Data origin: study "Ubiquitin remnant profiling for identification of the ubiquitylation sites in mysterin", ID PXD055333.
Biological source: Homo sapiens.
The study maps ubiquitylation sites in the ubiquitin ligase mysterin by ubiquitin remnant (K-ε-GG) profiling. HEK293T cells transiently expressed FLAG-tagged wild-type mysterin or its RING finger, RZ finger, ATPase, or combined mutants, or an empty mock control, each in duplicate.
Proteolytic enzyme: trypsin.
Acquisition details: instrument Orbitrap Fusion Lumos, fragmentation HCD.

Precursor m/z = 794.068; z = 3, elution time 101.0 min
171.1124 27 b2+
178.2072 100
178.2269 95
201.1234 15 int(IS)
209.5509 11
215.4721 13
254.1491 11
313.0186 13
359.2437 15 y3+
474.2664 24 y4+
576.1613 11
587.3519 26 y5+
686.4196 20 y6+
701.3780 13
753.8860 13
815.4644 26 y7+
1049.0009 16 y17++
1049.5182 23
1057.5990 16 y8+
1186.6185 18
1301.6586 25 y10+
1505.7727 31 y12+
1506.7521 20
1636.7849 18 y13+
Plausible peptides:
1. AVISLMEMGFDEK[GG]EVIDALR, 0.99
Mods: a diglycine remnant of ubiquitin on K13 | Molecular formula: C103H170N26O34S2 | Calculated mass: 2379.1814 Da | Matched intensity: 43% | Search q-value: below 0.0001 | Species: Homo sapiens | Neutral mass: 2379.182 Da | Residues the ladder does not order: A1-V2, S4-E7, G9-F10, D11-E12, A18-R20